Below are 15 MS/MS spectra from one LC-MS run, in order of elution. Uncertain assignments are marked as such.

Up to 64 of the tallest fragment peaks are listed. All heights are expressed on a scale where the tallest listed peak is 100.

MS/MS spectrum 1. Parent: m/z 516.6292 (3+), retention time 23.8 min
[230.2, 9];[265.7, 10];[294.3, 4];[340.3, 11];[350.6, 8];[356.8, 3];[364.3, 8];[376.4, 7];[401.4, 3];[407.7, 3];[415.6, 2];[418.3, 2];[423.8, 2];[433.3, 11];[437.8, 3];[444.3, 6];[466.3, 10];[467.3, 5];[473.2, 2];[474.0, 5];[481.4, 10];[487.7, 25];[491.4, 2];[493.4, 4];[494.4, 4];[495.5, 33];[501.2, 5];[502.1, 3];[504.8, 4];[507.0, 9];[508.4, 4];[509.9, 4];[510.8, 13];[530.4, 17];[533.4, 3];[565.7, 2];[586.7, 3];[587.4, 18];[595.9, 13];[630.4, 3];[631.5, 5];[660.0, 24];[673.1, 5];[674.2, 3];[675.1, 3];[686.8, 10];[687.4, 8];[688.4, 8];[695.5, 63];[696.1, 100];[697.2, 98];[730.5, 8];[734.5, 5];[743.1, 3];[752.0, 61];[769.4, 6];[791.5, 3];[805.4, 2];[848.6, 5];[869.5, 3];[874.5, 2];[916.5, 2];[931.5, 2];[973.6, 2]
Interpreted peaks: 376.4 [y1], 433.3 [y2], 530.4 [y3], 265.7 [y3++], 587.4 [y4], 734.5 [y5], 791.5 [y6], 848.6 [y7], 631.5 [y11++], 401.4 [b3], 350.6 [b5++], 481.4 [b8++], 509.9 [b9++], 510.8 [parent-H2O+++]
Leading candidate: [+229.1629]-GGGDR[+28.0313]GGFGPGK[+229.1629]
Conf.: 40%

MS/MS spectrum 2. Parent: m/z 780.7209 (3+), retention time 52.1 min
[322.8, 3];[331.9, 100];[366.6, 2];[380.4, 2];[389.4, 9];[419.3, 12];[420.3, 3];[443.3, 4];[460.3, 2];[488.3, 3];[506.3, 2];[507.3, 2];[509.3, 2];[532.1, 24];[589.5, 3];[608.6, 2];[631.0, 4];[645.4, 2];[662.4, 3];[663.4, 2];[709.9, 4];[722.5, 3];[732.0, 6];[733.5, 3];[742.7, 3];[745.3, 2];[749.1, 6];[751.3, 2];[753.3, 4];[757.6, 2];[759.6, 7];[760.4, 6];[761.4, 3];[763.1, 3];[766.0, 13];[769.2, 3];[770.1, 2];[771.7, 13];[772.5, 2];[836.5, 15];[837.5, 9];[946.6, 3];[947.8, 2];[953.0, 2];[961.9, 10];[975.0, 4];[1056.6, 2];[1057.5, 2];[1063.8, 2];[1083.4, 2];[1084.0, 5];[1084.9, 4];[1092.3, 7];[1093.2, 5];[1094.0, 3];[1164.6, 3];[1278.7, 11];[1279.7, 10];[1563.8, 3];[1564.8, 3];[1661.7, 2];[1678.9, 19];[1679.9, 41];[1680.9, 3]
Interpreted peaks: 419.3 [y3], 662.4 [y5], 331.9 [y5++], 389.4 [y6++], 532.1 [y9++], 589.5 [y10++], 753.3 [y13++], 507.3 [b2], 608.6 [b3], 722.5 [b5], 836.5 [b6], 1278.7 [b10], 1563.8 [b13], 1678.9 [b14], 961.9 [b16++], 946.6 [y8-NH3], 631.0 [b10-H2O++], 420.3 [y3 isotope], 837.5 [b6 isotope], 947.8 [y8-NH3 isotope], 1279.7 [b10 isotope], 1564.8 [b13 isotope]
Leading candidate: [+229.1629]-YNTGGNPTEDVSVN[+0.9840]SRPFR
Conf.: 98%
Chemical formula: C97[13C]4H155N28[15N]O35
Intensity explained: 57%
Protein's organism: Homo sapiens

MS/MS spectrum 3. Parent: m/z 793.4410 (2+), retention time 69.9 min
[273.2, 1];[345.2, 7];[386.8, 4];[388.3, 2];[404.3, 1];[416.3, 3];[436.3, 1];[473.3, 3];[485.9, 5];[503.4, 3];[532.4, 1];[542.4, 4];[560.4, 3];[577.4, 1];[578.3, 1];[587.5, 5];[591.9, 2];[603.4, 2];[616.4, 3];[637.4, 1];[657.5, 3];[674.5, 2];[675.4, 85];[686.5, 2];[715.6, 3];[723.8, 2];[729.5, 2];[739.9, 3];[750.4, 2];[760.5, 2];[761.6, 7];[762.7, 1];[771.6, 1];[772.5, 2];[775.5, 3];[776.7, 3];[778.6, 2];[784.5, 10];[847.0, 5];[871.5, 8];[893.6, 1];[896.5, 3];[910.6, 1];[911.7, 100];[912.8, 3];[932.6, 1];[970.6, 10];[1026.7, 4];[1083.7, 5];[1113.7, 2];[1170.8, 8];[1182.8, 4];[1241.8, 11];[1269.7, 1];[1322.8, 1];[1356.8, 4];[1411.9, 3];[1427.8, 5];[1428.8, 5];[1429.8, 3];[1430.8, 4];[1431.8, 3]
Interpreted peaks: 404.3 [y4], 503.4 [y5], 616.4 [y6], 715.6 [y7], 911.7 [y9], 1026.7 [y10], 1113.7 [y11], 1170.8 [y12], 1241.8 [y13], 345.2 [b1], 416.3 [b2], 473.3 [b3], 560.4 [b4], 675.4 [b5], 772.5 [b6], 871.5 [b7], 970.6 [b8], 1083.7 [b9], 1182.8 [b10], 1269.7 [b11], 1411.9 [b13], 893.6 [y9-H2O], 542.4 [b4-H2O], 657.5 [b5-H2O], 1322.8 [b12-H2O], 388.3 [a2], 784.5 [parent-H2O++], 912.8 [y9 isotope]
Leading candidate: [+229.1629]-N[+0.9840]AGSDPVVIVSAAR
Conf.: 99%
Chemical formula: C65[13C]4H117N18[15N]O23
Intensity explained: 77%
Protein's organism: Homo sapiens

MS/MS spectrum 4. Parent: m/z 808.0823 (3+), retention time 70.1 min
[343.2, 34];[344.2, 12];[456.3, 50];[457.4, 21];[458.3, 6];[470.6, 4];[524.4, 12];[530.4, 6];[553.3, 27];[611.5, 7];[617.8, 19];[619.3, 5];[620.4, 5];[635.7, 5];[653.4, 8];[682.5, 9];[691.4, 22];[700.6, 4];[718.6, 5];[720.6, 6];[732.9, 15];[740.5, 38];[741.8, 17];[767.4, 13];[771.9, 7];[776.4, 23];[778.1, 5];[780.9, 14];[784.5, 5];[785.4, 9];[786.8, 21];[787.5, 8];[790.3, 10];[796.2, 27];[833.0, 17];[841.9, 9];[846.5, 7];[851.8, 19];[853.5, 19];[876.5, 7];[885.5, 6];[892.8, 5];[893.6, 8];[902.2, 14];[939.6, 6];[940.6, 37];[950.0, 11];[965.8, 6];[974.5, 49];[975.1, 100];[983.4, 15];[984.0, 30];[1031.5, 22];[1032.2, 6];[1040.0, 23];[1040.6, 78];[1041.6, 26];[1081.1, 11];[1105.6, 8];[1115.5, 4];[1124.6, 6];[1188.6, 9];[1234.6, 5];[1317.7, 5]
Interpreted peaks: 343.2 [y3], 456.3 [y4], 619.3 [y5], 741.8 [y14++], 611.5 [b4], 682.5 [b5], 939.6 [b8], 635.7 [b12++], 786.8 [b15++], 983.4 [b18++], 1040.0 [b19++], 841.9 [b16-H2O++], 457.4 [y4 isotope]
Leading candidate: [+229.1629]-QGPVATGVSGDASTNETYLPAR via the M+2 peak
Conf.: 30%
Next best: [+229.1629]-Q[+0.9840]GPVATGVSGDASTNETYLPAR via the M+1 peak (prob. 25%); [+229.1629]-QGPVATGVSGDASTN[+0.9840]ETYLPAR via the M+1 peak (prob. 15%)
The extra dalton could be deamidation or an isotope peak.

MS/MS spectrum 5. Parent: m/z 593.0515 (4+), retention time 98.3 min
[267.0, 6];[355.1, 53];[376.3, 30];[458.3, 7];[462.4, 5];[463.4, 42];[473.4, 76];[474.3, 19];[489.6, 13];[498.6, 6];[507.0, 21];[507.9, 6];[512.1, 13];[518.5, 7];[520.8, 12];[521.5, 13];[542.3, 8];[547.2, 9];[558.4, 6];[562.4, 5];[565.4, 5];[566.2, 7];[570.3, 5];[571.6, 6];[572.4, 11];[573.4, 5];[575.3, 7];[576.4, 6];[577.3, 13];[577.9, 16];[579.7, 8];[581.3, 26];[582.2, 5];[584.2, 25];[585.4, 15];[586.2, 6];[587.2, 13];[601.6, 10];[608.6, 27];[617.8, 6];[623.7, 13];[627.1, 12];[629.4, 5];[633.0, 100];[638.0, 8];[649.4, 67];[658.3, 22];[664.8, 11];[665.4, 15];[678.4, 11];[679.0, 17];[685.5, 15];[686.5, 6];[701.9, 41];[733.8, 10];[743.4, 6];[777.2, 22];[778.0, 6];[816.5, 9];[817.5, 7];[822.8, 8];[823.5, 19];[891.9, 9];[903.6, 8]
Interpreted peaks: 376.3 [y1], 473.4 [y2], 587.2 [y3], 608.6 [y8++], 664.8 [y9++], 733.8 [y10++], 489.6 [y10+++], 777.2 [y11++], 458.3 [b2], 572.4 [b3], 685.5 [b4], 816.5 [b5], 903.6 [b6], 520.8 [b7++], 577.3 [b8++], 678.4 [b10++], 822.8 [b12++], 891.9 [b13++], 633.0 [b14+++], 474.3 [y2 isotope], 573.4 [b3 isotope], 686.5 [b4 isotope]
Leading candidate: [+229.1629]-LDNLMSHLSDC[+57.0215]EHNPK[+229.1629] via the M+1 peak
Conf.: 99%
Chemical formula: C94[13C]8H164N26[15N]2O32S2
Intensity explained: 42%
Protein's organism: Homo sapiens

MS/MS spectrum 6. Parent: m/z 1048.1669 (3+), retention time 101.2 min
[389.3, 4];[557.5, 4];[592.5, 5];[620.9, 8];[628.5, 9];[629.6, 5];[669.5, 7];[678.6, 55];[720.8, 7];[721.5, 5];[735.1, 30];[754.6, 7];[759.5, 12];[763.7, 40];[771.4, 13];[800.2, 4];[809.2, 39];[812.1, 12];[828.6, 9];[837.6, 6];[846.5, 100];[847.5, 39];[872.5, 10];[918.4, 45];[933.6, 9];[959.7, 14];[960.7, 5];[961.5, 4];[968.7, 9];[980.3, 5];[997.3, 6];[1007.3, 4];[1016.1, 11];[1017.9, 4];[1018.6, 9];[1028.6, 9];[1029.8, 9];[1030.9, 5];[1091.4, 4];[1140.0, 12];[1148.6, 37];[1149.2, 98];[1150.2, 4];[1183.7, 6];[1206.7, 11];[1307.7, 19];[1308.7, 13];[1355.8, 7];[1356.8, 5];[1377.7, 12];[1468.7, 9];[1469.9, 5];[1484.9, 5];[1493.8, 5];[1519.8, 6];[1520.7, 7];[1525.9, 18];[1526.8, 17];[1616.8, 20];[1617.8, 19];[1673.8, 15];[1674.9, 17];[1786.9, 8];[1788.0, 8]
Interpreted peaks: 389.3 [y3], 846.5 [y8], 1018.6 [y10], 1206.7 [y12], 1307.7 [y13], 1519.8 [y15], 1616.8 [y16], 809.2 [y16++], 1673.8 [y17], 837.6 [y17++], 1786.9 [y18], 980.3 [y20++], 557.5 [b3], 628.5 [b4], 759.5 [b5], 872.5 [b6], 1183.7 [b9], 592.5 [b9++], 620.9 [b10++], 1355.8 [b11], 1468.7 [b12], 735.1 [b12++], 1525.9 [b13], 763.7 [b13++], 812.1 [b14++], 918.4 [b16++], 968.7 [b17++], 997.3 [b18++], 1148.6 [b21++], 1028.6 [b8-H2O], 678.6 [b11++ or y6], 828.6 [y8-H2O or y17-H2O++], 959.7 [b17-H2O++ or b7], 1140.0 [b21-H2O++ or b21-NH3++], 847.5 [y8 isotope], 1308.7 [y13 isotope], 1356.8 [b11 isotope], 1469.9 [b12 isotope], 1520.7 [y15 isotope], 1526.8 [b13 isotope], 1617.8 [y16 isotope], 1674.9 [y17 isotope], 1788.0 [y18 isotope]
Leading candidate: [+229.1629]-QAQAMLSSHGDLGPPDTGMGDPASSDLTR via the M+1 peak
Conf.: 99%
Chemical formula: C126[13C]4H210N37[15N]O48S2
Intensity explained: 77%
Protein's organism: Homo sapiens

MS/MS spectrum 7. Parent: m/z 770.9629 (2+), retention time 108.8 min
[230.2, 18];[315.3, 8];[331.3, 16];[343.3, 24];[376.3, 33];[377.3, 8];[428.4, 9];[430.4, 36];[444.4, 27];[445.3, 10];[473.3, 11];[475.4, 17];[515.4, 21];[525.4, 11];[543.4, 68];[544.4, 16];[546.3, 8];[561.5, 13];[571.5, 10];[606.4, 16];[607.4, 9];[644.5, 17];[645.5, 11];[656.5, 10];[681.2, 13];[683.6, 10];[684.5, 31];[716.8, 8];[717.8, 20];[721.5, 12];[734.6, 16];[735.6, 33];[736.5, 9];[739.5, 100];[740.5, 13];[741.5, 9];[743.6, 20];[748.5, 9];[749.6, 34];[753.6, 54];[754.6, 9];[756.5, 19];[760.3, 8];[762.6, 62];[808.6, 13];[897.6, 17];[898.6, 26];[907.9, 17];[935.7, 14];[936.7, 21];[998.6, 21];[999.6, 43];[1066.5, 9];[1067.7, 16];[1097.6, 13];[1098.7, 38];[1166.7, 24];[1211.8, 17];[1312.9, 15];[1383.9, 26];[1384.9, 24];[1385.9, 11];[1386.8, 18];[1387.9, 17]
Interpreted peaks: 376.3 [y1], 475.4 [y2], 606.4 [y3], 734.6 [y4], 897.6 [y5], 998.6 [y6], 1097.6 [y7], 331.3 [b1], 444.4 [b2], 543.4 [b3], 644.5 [b4], 935.7 [b6], 1066.5 [b7], 716.8 [y4-H2O], 525.4 [b3-H2O], 515.4 [a3], 377.3 [y1 isotope], 445.3 [b2 isotope], 544.4 [b3 isotope]
Leading candidate: [+229.1629]-TIVTYQMVK[+229.1629]
Conf.: 99%
Chemical formula: C65[13C]8H123N13[15N]2O18S
Intensity explained: 27%
Protein's organism: Homo sapiens

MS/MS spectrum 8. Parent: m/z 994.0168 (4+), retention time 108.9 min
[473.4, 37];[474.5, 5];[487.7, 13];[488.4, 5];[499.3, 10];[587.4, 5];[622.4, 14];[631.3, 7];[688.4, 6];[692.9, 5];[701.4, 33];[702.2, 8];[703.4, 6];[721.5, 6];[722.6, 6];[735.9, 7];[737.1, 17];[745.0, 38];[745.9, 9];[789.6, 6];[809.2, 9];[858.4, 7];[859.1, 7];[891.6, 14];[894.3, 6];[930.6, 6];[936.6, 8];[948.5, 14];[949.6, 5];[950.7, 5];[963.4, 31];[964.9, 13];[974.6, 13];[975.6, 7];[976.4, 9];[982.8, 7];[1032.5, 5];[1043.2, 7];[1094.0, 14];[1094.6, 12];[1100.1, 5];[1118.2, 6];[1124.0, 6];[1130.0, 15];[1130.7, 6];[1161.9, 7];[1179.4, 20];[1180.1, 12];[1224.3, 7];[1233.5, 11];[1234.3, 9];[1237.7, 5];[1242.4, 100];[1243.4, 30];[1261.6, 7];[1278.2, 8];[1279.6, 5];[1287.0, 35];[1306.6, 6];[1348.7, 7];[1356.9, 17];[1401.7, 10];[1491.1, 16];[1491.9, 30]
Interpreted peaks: 473.4 [y2], 587.4 [y3], 688.4 [y4], 789.6 [y5], 1032.5 [y7], 1401.7 [y11], 701.4 [y11++], 745.0 [y12++], 809.2 [y13++], 950.7 [y16++], 1043.2 [y18++], 1242.4 [y22++], 1306.6 [y23++], 1356.9 [y24++], 891.6 [b7], 1261.6 [b11], 1094.0 [b20++], 1130.0 [b21++], 1179.4 [b22++], 1287.0 [b24++], 974.6 [b8-H2O], 1491.1 [b13 or y27++], 474.5 [y2 isotope], 975.6 [b8-H2O isotope]
Leading candidate: [+229.1629]-STPSTSTTPTATQPTSLGQLAVQSPGQSN[+0.9840]QTTNPK[+229.1629]
Conf.: 60%
Next best: [+229.1629]-STPSTSTTPTATQPTSLGQLAVQSPGQSNQ[+0.9840]TTNPK[+229.1629] (prob. 25%); [+229.1629]-STPSTSTTPTATQPTSLGQLAVQSPGQ[+0.9840]SNQTTNPK[+229.1629] (prob. 10%)
Too few site-determining ions to place the modification firmly.
Protein's organism: Homo sapiens

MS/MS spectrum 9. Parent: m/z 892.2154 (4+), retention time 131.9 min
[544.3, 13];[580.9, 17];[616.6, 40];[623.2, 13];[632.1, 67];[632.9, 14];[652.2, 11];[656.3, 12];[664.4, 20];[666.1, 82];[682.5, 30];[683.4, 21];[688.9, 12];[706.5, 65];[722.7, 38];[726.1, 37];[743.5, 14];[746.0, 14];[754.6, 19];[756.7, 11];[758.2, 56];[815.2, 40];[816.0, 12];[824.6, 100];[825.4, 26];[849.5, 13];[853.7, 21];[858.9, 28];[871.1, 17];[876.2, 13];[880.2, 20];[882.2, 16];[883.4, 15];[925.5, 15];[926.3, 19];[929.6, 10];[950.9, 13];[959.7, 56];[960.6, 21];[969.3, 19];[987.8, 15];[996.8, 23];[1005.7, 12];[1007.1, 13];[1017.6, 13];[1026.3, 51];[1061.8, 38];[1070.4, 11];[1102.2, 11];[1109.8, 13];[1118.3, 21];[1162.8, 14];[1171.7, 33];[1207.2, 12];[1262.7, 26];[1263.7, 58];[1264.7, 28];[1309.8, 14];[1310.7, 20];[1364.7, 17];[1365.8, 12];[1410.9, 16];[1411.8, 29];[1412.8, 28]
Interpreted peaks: 544.3 [y3], 754.6 [y5], 824.6 [y14++], 882.2 [y15++], 925.5 [y16++], 969.3 [y17++], 1026.3 [y18++], 1061.8 [y19++], 1118.3 [y20++], 746.0 [y20+++], 580.9 [b8++], 616.6 [b9++], 666.1 [b10++], 722.7 [b11++], 758.2 [b12++], 815.2 [b13++], 959.7 [b16++], 1102.2 [b19++]
Leading candidate: [+229.1629]-FEYSHGPIAVLANSSDPSTGPESTHPLPAK[+229.1629] via the M+1 peak
Conf.: 85%
Chemical formula: C154[13C]8H248N38[15N]2O50
Intensity explained: 40%
Protein's organism: Homo sapiens

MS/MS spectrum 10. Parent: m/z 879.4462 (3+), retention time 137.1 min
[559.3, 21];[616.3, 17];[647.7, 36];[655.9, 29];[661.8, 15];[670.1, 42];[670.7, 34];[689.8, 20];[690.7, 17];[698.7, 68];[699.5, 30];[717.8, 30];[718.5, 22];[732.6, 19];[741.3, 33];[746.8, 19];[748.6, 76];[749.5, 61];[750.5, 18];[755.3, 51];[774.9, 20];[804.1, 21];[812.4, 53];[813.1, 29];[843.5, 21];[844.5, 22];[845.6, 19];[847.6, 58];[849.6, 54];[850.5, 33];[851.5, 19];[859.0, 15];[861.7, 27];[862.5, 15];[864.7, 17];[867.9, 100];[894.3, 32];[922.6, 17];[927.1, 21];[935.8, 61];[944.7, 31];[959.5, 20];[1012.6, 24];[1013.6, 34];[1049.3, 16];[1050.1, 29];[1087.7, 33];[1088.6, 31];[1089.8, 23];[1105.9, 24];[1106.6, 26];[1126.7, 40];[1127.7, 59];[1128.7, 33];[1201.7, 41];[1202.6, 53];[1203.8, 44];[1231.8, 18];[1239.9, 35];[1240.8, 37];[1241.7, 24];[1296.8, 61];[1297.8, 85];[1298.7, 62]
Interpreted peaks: 748.6 [y6], 849.6 [y7], 1012.6 [y8], 1126.7 [y9], 1239.9 [y10], 1296.8 [y11], 717.8 [y12++], 559.3 [b3], 616.3 [b4], 844.5 [b6], 959.5 [b7], 1202.6 [b9], 670.7 [b10++], 812.4 [b13++], 894.3 [b14++], 944.7 [b15++], 850.5 [y7 isotope], 1203.8 [b9 isotope]
Leading candidate: [+229.1629]-DLTGPMN[+0.9840]ENHGLNYTPLLYSR via the M+1 peak
Conf.: 40%
Next best: [+229.1629]-DLTGPMNEN[+0.9840]HGLNYTPLLYSR via the M+1 peak (prob. 30%); [+229.1629]-DLTGPMNENHGLN[+0.9840]YTPLLYSR via the M+1 peak (prob. 15%)
Protein's organism: Homo sapiens

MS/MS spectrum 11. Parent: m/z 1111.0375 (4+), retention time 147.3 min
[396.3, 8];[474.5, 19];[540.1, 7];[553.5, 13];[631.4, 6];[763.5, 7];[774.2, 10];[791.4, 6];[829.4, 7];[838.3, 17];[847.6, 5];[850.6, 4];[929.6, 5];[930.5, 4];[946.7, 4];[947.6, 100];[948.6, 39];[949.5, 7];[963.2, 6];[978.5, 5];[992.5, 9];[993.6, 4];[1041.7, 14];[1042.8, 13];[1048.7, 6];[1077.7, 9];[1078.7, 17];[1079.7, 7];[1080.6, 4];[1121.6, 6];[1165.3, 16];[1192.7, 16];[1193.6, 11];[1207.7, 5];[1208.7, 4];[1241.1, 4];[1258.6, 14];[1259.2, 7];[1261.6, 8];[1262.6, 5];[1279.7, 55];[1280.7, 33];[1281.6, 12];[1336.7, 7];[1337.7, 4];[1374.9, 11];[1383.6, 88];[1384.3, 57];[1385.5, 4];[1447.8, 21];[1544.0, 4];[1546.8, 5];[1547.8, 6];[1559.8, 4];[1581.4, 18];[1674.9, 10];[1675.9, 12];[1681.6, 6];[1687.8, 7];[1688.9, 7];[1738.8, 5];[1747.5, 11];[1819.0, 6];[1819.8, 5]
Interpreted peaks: 763.5 [y5], 850.6 [y6], 947.6 [y7], 474.5 [y7++], 1078.7 [y8], 540.1 [y8++], 1207.7 [y9], 1336.7 [y10], 963.2 [y16++], 1241.1 [y21++], 1383.6 [y24++], 1447.8 [y25++], 1581.4 [y28++], 791.4 [b5], 992.5 [b7], 553.5 [b8++], 1192.7 [b9], 1279.7 [b10], 1546.8 [b13], 1674.9 [b14], 1258.6 [b22++], 1747.5 [b31++], 929.6 [y7-H2O], 1374.9 [y24-H2O++], 1261.6 [b10-H2O], 1544.0 [b28-H2O++], 930.5 [y7-H2O isotope], 948.6 [y7 isotope], 993.6 [b7 isotope], 1079.7 [y8 isotope], 1193.6 [b9 isotope], 1208.7 [y9 isotope], 1280.7 [b10 isotope], 1337.7 [y10 isotope], 1675.9 [b14 isotope]
Leading candidate: [+229.1629]-NQM[+15.9949]GDSNISSPGLQPSTQLSN[+0.9840]LGSTETLEEMPSGSQDK[+229.1629] via the M+1 peak
Conf.: 45%
Next best: [+229.1629]-NQM[+15.9949]GDSNISSPGLQ[+0.9840]PSTQLSNLGSTETLEEMPSGSQDK[+229.1629] via the M+1 peak (prob. 15%); [+229.1629]-NQM[+15.9949]GDSNISSPGLQPSTQ[+0.9840]LSNLGSTETLEEMPSGSQDK[+229.1629] via the M+1 peak (prob. 15%); [+229.1629]-NQM[+15.9949]GDSNISSPGLQPSTQLSNLGSTETLEEMPSGSQDK[+229.1629] via the M+2 peak (prob. 5%)
The extra dalton could be deamidation or an isotope peak.

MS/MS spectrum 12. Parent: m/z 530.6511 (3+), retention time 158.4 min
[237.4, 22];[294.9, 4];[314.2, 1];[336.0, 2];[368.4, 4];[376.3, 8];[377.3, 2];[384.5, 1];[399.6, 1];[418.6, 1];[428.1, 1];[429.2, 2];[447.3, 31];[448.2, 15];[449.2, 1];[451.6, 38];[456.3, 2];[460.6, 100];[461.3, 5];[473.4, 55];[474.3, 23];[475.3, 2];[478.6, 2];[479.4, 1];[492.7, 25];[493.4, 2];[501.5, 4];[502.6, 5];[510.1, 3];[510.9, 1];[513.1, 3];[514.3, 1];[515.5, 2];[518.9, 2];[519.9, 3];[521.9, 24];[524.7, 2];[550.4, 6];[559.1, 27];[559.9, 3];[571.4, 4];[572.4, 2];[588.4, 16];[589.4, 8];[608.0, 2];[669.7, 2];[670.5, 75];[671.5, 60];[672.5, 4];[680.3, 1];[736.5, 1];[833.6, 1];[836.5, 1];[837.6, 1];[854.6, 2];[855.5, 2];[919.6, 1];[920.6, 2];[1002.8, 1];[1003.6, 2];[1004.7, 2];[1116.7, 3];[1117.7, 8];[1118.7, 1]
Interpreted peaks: 376.3 [y1], 473.4 [y2], 237.4 [y2++], 588.4 [y3], 294.9 [y3++], 368.4 [y4++], 919.6 [y6], 460.6 [y6++], 670.5 [b4], 854.6 [b6], 1116.7 [b8], 559.1 [b8++], 492.7 [b7-H2O++ or b7-NH3++], 524.7 [parent-H2O+++], 377.3 [y1 isotope], 474.3 [y2 isotope], 589.4 [y3 isotope]
Leading candidate: [+229.1629]-DILVPSFDPK[+229.1629] via the M+1 peak
Conf.: 99%
Chemical formula: C69[13C]8H123N13[15N]2O20
Intensity explained: 59%
Protein's organism: Homo sapiens

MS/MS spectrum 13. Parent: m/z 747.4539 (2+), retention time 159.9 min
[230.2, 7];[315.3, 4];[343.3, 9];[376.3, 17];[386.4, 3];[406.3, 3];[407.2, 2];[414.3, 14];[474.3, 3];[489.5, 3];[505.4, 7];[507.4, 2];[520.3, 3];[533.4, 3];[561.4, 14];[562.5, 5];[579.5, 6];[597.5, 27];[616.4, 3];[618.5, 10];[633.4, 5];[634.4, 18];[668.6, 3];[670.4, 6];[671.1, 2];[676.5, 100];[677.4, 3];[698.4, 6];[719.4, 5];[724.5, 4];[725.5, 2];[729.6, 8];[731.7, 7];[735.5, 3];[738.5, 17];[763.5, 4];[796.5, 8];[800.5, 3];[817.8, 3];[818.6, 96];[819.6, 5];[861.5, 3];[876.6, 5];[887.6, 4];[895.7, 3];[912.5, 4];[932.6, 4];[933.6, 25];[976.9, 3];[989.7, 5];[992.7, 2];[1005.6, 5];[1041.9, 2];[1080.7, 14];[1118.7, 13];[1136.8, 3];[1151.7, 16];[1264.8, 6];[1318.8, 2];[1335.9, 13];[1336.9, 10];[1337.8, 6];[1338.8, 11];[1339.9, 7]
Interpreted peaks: 376.3 [y1], 505.4 [y2], 618.5 [y3], 731.7 [y4], 818.6 [y5], 933.6 [y6], 1080.7 [y7], 1151.7 [y8], 343.3 [b1], 414.3 [b2], 561.4 [b3], 676.5 [b4], 763.5 [b5], 876.6 [b6], 989.7 [b7], 1118.7 [b8], 800.5 [y5-H2O], 315.3 [a1], 386.4 [a2], 533.4 [a3], 735.5 [a5], 738.5 [parent-H2O++], 562.5 [b3 isotope], 677.4 [b4 isotope], 819.6 [y5 isotope]
Leading candidate: [+229.1629]-LAFN[+0.9840]SLLEK[+229.1629]
Conf.: 99%
Chemical formula: C64[13C]8H118N12[15N]2O19
Intensity explained: 65%
Protein's organism: Homo sapiens

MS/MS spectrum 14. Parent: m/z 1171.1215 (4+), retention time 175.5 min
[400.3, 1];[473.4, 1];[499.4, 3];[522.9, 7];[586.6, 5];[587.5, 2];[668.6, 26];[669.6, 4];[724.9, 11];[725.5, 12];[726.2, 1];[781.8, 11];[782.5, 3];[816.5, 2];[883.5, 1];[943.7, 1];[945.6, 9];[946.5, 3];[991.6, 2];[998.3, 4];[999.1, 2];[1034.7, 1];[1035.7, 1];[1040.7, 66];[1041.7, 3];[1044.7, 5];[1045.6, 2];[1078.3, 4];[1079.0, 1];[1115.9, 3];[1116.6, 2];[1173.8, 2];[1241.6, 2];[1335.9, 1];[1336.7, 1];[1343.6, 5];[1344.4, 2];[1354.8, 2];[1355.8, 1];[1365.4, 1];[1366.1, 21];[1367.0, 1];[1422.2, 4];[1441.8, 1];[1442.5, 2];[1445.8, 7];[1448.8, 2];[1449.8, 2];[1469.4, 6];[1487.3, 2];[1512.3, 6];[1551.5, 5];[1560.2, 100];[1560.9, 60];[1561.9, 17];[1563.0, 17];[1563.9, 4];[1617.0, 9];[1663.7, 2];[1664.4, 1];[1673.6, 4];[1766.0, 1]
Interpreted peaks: 998.3 [y18++], 1560.2 [y26++], 499.4 [b3], 586.6 [b4], 816.5 [b6], 945.6 [b7], 1044.7 [b8], 522.9 [b8++], 668.6 [b10++], 1448.8 [b11], 724.9 [b11++], 781.8 [b12++], 1343.6 [b20++], 587.5 [b4 isotope], 946.5 [b7 isotope], 1045.6 [b8 isotope], 1449.8 [b11 isotope]
Leading candidate: [+229.1629]-VAVSTEEVQYLIPPESQVEK[+229.1629]PVAEDEPAAGDK[+229.1629]PAAAEQ via the M+2 peak
Conf.: 65%
Next best: [+229.1629]-VAVSTEEVQYLIPPESQVEK[+229.1629]PVAEDEPAAGDK[+229.1629]PAAAEQ[+0.9840] via the M+1 peak (prob. 10%); [+229.1629]-VAVSTEEVQYLIPPESQ[+0.9840]VEK[+229.1629]PVAEDEPAAGDK[+229.1629]PAAAEQ via the M+1 peak (prob. 5%)
The extra dalton could be deamidation or an isotope peak.
Protein's organism: Homo sapiens

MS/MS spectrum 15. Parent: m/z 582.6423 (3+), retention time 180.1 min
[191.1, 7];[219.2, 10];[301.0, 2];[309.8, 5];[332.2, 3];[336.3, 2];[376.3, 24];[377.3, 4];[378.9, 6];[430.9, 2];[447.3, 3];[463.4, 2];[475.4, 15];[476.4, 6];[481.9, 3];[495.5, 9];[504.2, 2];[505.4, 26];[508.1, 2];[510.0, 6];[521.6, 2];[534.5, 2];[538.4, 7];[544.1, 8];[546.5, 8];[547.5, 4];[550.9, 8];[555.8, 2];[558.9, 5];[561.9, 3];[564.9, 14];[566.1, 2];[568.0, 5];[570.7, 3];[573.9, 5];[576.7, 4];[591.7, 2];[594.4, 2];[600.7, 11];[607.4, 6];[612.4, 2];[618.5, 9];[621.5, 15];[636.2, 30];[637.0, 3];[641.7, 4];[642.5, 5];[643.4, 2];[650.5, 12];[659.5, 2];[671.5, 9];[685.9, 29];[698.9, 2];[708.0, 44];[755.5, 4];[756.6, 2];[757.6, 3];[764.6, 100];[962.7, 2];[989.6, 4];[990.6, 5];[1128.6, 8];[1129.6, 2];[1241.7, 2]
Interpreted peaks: 376.3 [y1], 505.4 [y2], 618.5 [y3], 309.8 [y3++], 989.6 [y6], 495.5 [y6++], 650.5 [y8++], 708.0 [y9++], 764.6 [y10++], 219.2 [b2], 332.2 [b3], 447.3 [b4], 594.4 [b5], 1128.6 [b9], 564.9 [b9++], 1241.7 [b10], 621.5 [b10++], 685.9 [b11++], 568.0 [y7-H2O++], 698.9 [y9-H2O++], 755.5 [y10-H2O++], 555.8 [b9-H2O++], 191.1 [a2], 377.3 [y1 isotope], 1129.6 [b9 isotope]
Leading candidate: AFLDFYHSFLEK[+229.1629]
Conf.: 99%
Chemical formula: C83[13C]4H121N16[15N]O21
Intensity explained: 64%
Protein's organism: Homo sapiens

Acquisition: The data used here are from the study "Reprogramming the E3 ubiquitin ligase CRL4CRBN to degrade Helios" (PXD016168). Sample: Homo sapiens. Sample details: run type: fraction series; strain: Jurkat; material: cells; health: T-cell acute lymphoblastic leukemia cell line; time: 4 hours; tmt channels: vehicle (DMSO) x3, ALV1 1 µM, ALV2 1 µM; fraction: 17. Cleavage enzyme: trypsin. Measured on Orbitrap Fusion Lumos (CID). Fragment masses are of low resolution, good to about 0.5 m/z.